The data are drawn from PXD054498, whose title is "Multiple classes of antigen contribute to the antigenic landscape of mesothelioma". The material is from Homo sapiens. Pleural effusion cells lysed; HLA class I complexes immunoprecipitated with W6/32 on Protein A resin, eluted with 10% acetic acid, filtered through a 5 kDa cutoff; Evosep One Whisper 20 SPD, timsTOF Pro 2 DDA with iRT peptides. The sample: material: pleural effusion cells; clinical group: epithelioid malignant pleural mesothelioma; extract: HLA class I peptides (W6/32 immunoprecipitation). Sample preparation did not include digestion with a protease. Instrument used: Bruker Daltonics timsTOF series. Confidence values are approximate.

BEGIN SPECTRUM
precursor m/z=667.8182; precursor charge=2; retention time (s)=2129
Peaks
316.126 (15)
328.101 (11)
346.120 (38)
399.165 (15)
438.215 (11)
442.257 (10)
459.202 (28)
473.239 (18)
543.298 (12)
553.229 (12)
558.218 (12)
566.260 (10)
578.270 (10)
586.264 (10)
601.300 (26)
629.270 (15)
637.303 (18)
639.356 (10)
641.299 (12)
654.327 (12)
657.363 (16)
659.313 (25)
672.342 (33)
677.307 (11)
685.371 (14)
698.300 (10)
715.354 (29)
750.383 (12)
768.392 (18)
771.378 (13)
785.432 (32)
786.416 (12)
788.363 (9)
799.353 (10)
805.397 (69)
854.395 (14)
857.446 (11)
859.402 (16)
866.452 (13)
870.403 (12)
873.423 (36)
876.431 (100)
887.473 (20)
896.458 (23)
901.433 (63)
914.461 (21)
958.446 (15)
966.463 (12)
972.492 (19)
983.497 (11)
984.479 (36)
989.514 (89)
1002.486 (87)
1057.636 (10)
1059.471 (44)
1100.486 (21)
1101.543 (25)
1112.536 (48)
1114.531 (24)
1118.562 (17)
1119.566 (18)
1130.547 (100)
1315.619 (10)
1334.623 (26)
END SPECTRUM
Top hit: SEELAKGWTQW
Confidence in the match: secure, 99%
Mods: none | Formula: C61H87N15O19 | Precursor mass error: -6.3 ppm | Matched intensity: 58% | Neutral mass: 1333.622 Da
Ions assigned: y_5 (677.307); y_6 +K (805.397); y_7 +A (876.431); y_8 +L (989.514); y_9 +E (1118.562); b_3 +SEE (346.120); b_4 +L (459.202); b_7 +AKG (715.354); b_8 +W (901.433); b_9 +T (1002.486); b_10 +Q (1130.547); y_2-NH3 (316.126); y_6-NH3 (788.363); y_7-NH3 (859.402); y_8-NH3 (972.492); y_9-NH3 (1101.543); b_3-H2O (328.101); b_6-NH3 (641.299); b_9-H2O (984.479); b_10-H2O (1112.536); p-NH3++ (659.313); p (1334.623); internal-ELAK (442.257); y_9 13C (1119.566)